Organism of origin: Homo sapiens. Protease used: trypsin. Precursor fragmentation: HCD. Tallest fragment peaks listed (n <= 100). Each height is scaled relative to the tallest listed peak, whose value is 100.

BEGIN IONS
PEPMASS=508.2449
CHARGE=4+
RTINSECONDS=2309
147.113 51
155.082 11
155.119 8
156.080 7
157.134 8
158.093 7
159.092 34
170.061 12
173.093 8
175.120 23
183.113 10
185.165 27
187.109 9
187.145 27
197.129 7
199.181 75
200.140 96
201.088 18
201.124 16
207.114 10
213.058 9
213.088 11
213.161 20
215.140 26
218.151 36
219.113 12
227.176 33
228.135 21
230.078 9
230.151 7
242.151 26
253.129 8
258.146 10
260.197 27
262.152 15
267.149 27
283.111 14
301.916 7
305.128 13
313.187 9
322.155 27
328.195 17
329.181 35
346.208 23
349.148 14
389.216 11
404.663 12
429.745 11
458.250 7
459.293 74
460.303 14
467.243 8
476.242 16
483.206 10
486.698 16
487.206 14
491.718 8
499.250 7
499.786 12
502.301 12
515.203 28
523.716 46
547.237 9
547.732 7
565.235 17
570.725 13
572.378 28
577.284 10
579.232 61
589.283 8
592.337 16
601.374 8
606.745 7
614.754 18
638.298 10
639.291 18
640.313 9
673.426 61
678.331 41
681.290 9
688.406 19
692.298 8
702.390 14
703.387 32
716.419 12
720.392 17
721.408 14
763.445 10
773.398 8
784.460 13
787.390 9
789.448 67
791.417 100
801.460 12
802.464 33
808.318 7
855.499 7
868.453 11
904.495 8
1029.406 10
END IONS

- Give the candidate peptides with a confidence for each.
  WYHGHM(+15.99)SGGQAETLLQAK (99%)

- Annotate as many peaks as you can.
  y1 at 147.113, imm W at 159.092, y2-18 at 200.140, y2-17 at 201.124, y2 at 218.151, y4^2 at 230.151, internal-LQA at 313.187, a2 at 322.155, y3-17 at 329.181, y3 at 346.208, y4 at 459.293, b8^2 at 486.698, b3 at 487.206, b9^2 at 515.203, b10-17^2 at 570.725, y5 at 572.378, b10^2 at 579.232, b11^2 at 614.754, y6 at 673.426, b5 at 681.290, y7-18 at 784.460, y7 at 802.464, y8-18 at 855.499, b9 at 1029.406

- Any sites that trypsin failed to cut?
  No site was missed.

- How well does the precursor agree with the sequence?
  m/z calculated: 508.2442. Resulting error: +1.4 ppm.

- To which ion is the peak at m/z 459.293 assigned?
  The peak at m/z 459.293 belongs to y4, i.e. the last 4 residues (LQAK), charge 1+.